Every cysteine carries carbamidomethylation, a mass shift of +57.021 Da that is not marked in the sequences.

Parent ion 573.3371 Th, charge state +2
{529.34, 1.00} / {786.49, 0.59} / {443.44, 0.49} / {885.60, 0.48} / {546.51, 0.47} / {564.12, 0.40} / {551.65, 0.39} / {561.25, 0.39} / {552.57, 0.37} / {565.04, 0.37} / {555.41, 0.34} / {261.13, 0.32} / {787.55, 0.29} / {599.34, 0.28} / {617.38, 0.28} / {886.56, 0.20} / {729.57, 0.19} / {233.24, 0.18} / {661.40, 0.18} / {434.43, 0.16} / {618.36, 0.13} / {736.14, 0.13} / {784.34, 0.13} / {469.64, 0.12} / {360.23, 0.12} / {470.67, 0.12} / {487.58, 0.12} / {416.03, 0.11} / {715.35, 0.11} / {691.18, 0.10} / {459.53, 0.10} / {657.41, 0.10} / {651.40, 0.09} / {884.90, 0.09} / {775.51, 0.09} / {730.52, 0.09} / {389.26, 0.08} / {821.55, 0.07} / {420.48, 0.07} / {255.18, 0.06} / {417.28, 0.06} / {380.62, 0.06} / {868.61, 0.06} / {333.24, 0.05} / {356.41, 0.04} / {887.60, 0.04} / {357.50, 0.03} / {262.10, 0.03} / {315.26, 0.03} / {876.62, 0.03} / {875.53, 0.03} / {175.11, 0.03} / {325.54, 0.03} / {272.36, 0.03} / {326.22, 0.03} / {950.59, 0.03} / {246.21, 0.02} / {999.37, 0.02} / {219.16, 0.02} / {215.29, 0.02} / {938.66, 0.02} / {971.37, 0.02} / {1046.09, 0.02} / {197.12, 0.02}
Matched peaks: {"y4": 529.34, "y6 +SI": 729.57, "y7 +G": 786.49, "y8 +V": 885.60, "y8^2+": 443.44, "b2 +LF": 261.13, "b3 +V": 360.23, "b4 +G": 417.28, "b6 +SI": 617.38, "y8-NH3": 868.61, "y8-H2O^2+": 434.43, "b6-H2O": 599.34, "b9-H2O": 938.66, "a2": 233.24, "a4": 389.26, "precursor-H2O^2+": 564.12, "b6 M+1": 618.36, "y6 M+1": 730.52, "y7 M+1": 787.55, "y8 M+1": 886.56}
Proposed peptide: LFVGSIPKNK[Carbamyl]
ID confidence: low, 45%
Alternative assignments: LFVGSIPK[Carbamyl]NK - low, 40%
Measured neutral mass: 1144.660 Da

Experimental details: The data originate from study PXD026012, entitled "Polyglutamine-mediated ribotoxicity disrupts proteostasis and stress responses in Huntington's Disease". The study's record names Homo sapiens and Mus musculus. Proteins were proteolysed with trypsin. Fragments were measured at unit resolution, so match them within 0.5 m/z.